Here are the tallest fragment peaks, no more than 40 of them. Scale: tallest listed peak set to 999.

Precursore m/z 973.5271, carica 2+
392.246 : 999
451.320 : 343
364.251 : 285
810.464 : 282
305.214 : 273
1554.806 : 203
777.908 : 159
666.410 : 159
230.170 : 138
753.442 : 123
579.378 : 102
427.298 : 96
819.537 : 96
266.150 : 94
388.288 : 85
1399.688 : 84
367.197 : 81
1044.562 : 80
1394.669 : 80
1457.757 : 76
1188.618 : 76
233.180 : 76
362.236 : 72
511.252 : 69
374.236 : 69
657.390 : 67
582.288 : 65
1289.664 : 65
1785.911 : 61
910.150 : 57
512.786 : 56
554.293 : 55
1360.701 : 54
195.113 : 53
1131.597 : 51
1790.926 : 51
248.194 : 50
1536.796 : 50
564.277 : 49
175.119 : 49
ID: (tmtpro)-SPPATGSAYGSSQK(tmtpro), high, 99%
Elemental formula: C72[13C]14H138N18[15N]4O28; Calculated monoisotopic mass: 1945.0402 Da; Share of listed intensity explained: 74%; Bond coverage: 12 of 13; Precursor neutral mass: 1945.040 Da
Fragment matches:
mz,ion
195.113,int. PP
266.150,int. PPA
305.214,tag ion
364.251,a1
367.197,int. PPAT
392.246,b1
451.320,y1
511.252,int. PPATGS
579.378,y2
657.390,b4
666.410,y3
753.442,y4
777.908,y13²⁺
810.464,y5
1044.562,y7
1131.597,y8
1188.618,y9
1289.664,y10
1360.701,y11
1457.757,y12
1536.796,y13-H2O
1554.806,y13

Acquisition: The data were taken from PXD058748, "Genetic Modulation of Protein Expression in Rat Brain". Origin (species): Rattus norvegicus. Recorded for this sample: material: whole brain. The protease here was trypsin. Instrument and fragmentation method: Orbitrap Fusion, HCD.